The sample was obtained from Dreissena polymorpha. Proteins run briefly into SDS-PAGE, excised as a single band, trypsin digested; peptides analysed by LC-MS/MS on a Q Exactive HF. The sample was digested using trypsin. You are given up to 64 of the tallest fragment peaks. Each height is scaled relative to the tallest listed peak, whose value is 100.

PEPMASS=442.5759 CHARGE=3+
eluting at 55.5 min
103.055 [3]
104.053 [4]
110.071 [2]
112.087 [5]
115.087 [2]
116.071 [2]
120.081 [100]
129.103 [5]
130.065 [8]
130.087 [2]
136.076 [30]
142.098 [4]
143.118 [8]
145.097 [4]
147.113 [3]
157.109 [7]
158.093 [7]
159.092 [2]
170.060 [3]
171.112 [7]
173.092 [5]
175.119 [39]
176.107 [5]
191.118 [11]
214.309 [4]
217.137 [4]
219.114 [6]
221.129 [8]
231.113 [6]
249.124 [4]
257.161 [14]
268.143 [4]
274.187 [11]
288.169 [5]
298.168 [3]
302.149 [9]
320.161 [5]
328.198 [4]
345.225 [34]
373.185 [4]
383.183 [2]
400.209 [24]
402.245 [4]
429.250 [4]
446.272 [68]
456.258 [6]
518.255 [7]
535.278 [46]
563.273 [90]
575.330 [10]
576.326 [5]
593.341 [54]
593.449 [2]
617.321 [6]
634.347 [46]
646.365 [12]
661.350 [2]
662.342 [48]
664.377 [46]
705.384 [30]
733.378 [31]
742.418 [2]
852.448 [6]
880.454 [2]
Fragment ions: y1 +R (175.119); y2 +V (274.187); y3 +A (345.225); y4 +T (446.272); y5 +F (593.341); y6 +A (664.377); b3 +RWG (400.209); b4 +Y (563.273); b5 +V (662.342); b6 +A (733.378); b7 +F (880.454); y1-H2O (157.109); y1-NH3 (158.093); y2-NH3 (257.161); y3-NH3 (328.198); y4-NH3 (429.250); y5-H2O (575.330); y5-H2O++ (288.169); y6-H2O (646.365); b3-NH3 (383.183); b9-NH3++ (518.255); a4 (535.278); a5 (634.347); a6 (705.384); a7 (852.448); internal-VA-CO (143.118); internal-TA-CO (145.097); internal-VA (171.112); internal-TA (173.092); internal-AF-CO (191.118); internal-AF (219.114); internal-FT-CO (221.129); internal-FT-H2O (231.113); internal-FT (249.124); internal-GYV (320.161); R-NH3 immonium (112.087); F immonium (120.081); Y immonium (136.076); W immonium (159.092)
Top hit: RWGYVAFTAVR
Chance of being right: 0.99
Monoisotopic mass: 1324.7040 Da
Explained intensity: 90%
Bond coverage: 8 of 10
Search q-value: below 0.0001
Species: Dreissena polymorpha
Observed mass: 1324.706 Da
Residues whose order the peaks leave open: R1-G3